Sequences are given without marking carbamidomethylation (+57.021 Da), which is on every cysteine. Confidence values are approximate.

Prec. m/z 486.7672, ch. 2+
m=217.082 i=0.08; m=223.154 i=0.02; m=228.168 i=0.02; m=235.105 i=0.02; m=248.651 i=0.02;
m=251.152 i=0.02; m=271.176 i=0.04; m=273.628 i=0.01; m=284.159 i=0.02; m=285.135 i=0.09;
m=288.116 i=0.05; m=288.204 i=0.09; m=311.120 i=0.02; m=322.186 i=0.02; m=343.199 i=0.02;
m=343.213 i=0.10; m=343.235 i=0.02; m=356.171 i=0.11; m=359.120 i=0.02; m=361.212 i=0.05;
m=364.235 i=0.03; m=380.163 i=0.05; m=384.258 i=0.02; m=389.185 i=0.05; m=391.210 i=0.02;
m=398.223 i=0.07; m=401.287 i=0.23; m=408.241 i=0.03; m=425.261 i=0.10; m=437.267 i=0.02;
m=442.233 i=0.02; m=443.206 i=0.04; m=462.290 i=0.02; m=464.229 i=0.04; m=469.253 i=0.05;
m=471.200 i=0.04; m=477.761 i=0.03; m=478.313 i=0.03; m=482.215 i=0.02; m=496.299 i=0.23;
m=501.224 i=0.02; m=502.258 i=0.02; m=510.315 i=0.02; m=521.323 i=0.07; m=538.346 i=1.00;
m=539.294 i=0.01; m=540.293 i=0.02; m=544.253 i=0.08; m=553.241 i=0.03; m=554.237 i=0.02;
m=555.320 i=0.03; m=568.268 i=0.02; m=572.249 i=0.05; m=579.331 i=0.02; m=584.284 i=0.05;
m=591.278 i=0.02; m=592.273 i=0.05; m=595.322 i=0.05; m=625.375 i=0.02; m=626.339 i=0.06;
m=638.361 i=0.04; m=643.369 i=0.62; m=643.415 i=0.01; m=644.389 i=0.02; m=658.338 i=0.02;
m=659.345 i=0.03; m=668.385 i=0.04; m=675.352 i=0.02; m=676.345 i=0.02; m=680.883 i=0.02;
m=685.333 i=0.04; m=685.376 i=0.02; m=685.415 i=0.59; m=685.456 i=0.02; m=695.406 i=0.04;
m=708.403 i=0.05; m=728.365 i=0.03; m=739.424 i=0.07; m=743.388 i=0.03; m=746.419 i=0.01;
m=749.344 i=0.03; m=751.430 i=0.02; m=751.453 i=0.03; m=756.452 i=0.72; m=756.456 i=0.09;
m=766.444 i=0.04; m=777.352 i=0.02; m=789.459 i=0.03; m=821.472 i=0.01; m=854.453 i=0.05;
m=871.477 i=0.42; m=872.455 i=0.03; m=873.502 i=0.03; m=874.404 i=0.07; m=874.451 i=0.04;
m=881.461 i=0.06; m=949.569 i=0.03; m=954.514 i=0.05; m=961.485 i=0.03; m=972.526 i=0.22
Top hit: TDAFHILR (99%)
Mods: none
Mass error: +1.0 ppm
Explained intensity: 59%
Cleavages seen: 6 of 7
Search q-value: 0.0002
Fragment matches: b2 (217.08); internal HI-CO (223.15); internal HI (251.15); y2-NH3 (271.18); internal FH (285.14); b3 (288.12); y2 (288.20); y5++ (343.21); internal AFH (356.17); internal HIL (364.24); y3-NH3 (384.26); y3 (401.29); internal AFHI (469.25); internal DAFH (471.20); prec-H2O++ (477.76); y4-NH3 (521.32); y4 (538.35); a5 (544.25); b5-H2O (554.24); b5 (572.25); y5-NH3 (668.39); b6 (685.33); y5 (685.42); y6-NH3 (739.42); y6 (756.45); y7-NH3 (854.45); y7 (871.48); prec (972.53)

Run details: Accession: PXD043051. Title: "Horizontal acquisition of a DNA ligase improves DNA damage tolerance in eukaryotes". The material is from Adineta vaga. Experimental condition: material: whole animal soluble protein extract. Digestion enzyme: trypsin. The instrument was timsTOF Pro.